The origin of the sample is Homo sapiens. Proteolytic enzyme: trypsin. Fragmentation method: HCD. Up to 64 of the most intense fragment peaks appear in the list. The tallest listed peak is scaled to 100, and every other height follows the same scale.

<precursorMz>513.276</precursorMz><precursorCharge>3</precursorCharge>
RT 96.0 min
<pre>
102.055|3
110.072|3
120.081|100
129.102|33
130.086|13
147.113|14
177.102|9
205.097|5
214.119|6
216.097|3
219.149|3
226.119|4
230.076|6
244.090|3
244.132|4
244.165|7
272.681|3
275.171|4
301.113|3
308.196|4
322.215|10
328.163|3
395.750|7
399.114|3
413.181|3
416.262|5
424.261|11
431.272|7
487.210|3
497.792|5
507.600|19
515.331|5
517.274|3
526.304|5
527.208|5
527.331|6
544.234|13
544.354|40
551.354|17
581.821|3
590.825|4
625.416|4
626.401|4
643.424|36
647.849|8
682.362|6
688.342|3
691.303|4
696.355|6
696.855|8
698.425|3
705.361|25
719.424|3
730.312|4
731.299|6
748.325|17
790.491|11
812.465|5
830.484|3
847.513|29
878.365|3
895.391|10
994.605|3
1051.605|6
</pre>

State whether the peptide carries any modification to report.
No, nothing to report.

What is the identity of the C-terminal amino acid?
The residue is lysine (K).

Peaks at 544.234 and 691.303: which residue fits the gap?
The spacing comes out at 147.069. That corresponds to phenylalanine (F), residue mass 147.068.

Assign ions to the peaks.
102.055 = immonium E, 120.081 = immonium F, 129.102 = y1-18, 130.086 = y1-17, 147.113 = y1, 177.102 = internal GF-28, 205.097 = internal GF, 216.097 = internal NE-28, 226.119 = b2-18, 230.076 = internal DN, 244.090 = internal NE, 244.132 = b2, 272.681 = y5(2+), 275.171 = y3, 301.113 = internal NEG, 322.215 = y6(2+), 395.750 = y7(2+), 424.261 = y8(2+), 431.272 = y4, 487.210 = b4, 497.792 = y9(2+), 507.600 = precursor-17(3+), 526.304 = y10(2+), 527.208 = b5-17, 527.331 = y5-17, 544.234 = b5, 544.354 = y5, 581.821 = y11-18(2+), 590.825 = y11(2+), 626.401 = y6-17, 643.424 = y6, 647.849 = y12(2+), 691.303 = b6, 696.355 = b13(2+), 696.855 = b13(2+) iso1, 705.361 = y13(2+), 730.312 = b7-18, 731.299 = b7-17, 748.325 = b7, 790.491 = y7, 830.484 = y8-17, 847.513 = y8, 878.365 = b8-17, 895.391 = b8, 1051.605 = y10

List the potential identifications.
KDNEGFGFVLRGAK [near certain, 99%]

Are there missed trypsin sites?
2, C-terminal to K1 and R11.

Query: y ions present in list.
y1, y3, y4, y5, y6, y7, y8, y9, y10, y11, y12 and y13.